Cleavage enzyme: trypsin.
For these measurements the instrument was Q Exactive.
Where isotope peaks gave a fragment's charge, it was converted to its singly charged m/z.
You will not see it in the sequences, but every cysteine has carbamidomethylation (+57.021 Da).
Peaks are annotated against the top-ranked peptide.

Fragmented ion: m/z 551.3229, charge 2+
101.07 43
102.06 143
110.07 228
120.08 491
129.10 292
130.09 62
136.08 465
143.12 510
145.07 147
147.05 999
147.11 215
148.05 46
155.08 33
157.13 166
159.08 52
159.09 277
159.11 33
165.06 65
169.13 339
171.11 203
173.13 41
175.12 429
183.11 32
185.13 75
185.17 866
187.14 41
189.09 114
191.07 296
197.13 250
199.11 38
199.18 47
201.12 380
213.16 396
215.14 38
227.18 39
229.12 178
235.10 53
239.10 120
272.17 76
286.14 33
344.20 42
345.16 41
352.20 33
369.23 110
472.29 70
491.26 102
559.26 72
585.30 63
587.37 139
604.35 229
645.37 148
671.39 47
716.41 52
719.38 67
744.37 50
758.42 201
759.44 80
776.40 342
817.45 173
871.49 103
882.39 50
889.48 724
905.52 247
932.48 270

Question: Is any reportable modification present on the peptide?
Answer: No modification to report.

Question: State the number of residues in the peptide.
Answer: It contains 10 residues.

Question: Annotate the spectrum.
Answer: 147.11 y1 +K, 491.26 y4 +CLA, 604.35 y5 +I, 719.38 y6 +D, 776.40 y7 +G, 889.48 y8 +L, 213.16 b2 +LV, 129.10 y1-H2O, 130.09 y1-NH3, 201.12 y2-NH3, 185.17 a2, 286.14 int. LGD, 345.16 int. CLA

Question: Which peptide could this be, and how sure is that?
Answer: LVLGDICLAK, confident